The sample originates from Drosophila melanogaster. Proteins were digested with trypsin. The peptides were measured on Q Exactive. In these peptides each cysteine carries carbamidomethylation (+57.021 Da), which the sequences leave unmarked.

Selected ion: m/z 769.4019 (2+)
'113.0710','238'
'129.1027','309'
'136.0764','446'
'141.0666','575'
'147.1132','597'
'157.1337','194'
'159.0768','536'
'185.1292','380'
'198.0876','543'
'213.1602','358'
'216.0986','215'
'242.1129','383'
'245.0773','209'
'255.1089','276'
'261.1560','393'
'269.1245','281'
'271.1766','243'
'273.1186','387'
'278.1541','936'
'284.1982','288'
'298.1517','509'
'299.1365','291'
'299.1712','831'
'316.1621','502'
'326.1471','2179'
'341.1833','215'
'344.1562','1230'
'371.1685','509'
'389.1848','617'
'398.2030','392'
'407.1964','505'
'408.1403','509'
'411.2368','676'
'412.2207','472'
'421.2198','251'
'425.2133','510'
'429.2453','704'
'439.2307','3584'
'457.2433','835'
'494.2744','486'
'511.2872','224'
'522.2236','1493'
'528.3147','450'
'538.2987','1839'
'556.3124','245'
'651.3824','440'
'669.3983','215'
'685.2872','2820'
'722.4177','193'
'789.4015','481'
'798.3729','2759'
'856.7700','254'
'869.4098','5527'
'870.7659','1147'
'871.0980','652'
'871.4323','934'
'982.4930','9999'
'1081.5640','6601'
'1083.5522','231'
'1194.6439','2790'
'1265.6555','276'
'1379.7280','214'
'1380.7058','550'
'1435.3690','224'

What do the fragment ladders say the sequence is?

Taking the precursor at m/z 769.4019 with its charge of 2+, we get a neutral mass of 1536.789 Da.

We read the y series from the C-terminus, starting from water plus a proton (19.018):
y1 147.1132: +128.0954 = K
y2 278.1541: +131.0409 = M
y3 407.1964: +129.0423 = E
y4 522.2236: +115.0272 = D
y5 685.2872: +163.0636 = Y
y6 798.3729: +113.0857 = L/I
y7 869.4098: +71.0369 = A
y8 982.4930: +113.0832 = L/I
y9 1081.5640: +99.0710 = V
y10 1194.6439: +113.0799 = L/I
y(n) 1379.7280: +185.0841 = a gap consistent with A + N, or G + Q
From the final y ion to the whole peptide (MH+): 158.07 = a gap consistent with A + S, or G + T

From a start of one proton (1.007), the b ions read from the N-terminal end:
b2 159.0768: +158.0695 = a gap consistent with A + S, or G + T
b3 216.0986: +57.0218 = G
b4 273.1186: +57.0200 = G
b5 344.1562: +71.0376 = A
b6 457.2433: +113.0871 = L/I
b7 556.3124: +99.0691 = V
b8 669.3983: +113.0859 = L/I

Together the steps give [gap 158.0695]GGALVLALYDEMK, with each open stretch written as its mass. Read L as L or I.

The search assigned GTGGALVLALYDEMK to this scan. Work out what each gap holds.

158.0695: GT, 158.069 by calculation
Whole peptide: calculated 1536.786 Da, measured 1536.789.

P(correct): 0.99
What each peak is: y_1 147.11 | y_2 278.15 | y_3 407.20 | y_4 522.22 | y_5 685.29 | y_6 798.37 | y_7 869.41 | y_8 982.49 | y_9 1081.56 | y_10 1194.64 | y_13 1379.73 | b_2 159.08 | b_3 216.10 | b_4 273.12 | b_5 344.16 | b_6 457.24 | b_7 556.31 | b_8 669.40 | y_1-H2O 129.10 | y_3-H2O 389.18 | b_2-H2O 141.07 | b_3-H2O 198.09 | b_4-H2O 255.11 | b_5-H2O 326.15 | b_6-H2O 439.23 | b_7-H2O 538.30 | b_8-H2O 651.38 | b_9-H2O 722.42 | a_5 316.16 | a_6 429.25 | a_7 528.31 | int. AL-CO 157.13 | int. AL 185.13 | int. LV 213.16 | int. DE 245.08 | int. ALV 284.20 | int. GGAL 299.17 | int. YDE 408.14 | immonium Y 136.08